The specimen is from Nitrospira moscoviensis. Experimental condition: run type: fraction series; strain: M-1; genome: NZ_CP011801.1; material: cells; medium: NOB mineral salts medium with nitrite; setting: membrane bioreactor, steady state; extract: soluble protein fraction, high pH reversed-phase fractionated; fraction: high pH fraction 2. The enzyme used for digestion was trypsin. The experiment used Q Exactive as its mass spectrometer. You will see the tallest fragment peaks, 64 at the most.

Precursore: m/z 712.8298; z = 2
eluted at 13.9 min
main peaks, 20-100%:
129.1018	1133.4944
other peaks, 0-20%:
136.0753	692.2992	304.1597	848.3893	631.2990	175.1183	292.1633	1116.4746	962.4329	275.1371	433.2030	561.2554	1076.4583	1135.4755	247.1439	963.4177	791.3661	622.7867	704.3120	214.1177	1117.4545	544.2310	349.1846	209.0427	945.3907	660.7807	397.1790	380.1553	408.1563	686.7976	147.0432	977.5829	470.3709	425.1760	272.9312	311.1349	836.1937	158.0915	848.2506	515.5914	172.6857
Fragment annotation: y1 = 175.1183; y2 = 304.1597; y3 = 433.2030; y4 = 561.2554; y5 = 692.2992; y6 = 791.3661; y7 = 848.3893; y8 = 962.4329; y10 = 1133.4944; y11++ = 631.2990; b2 = 292.1633; b3 = 349.1846; y1-NH3 = 158.0915; y4-NH3 = 544.2310; y10-NH3 = 1116.4746; y11-NH3++ = 622.7867; b2-NH3 = 275.1371; p-NH3++ = 704.3120; immonium Y = 136.0753
Sequence: YKGNNGVMQEER (0.99)
Elemental formula: C58H93N19O21S; Monoisotopic mass: 1423.6514 Da; Matched intensity: 56%; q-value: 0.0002; Taxon: Nitrospira moscoviensis; Measured neutral mass: 1423.645 Da; Order not shown by the fragments: none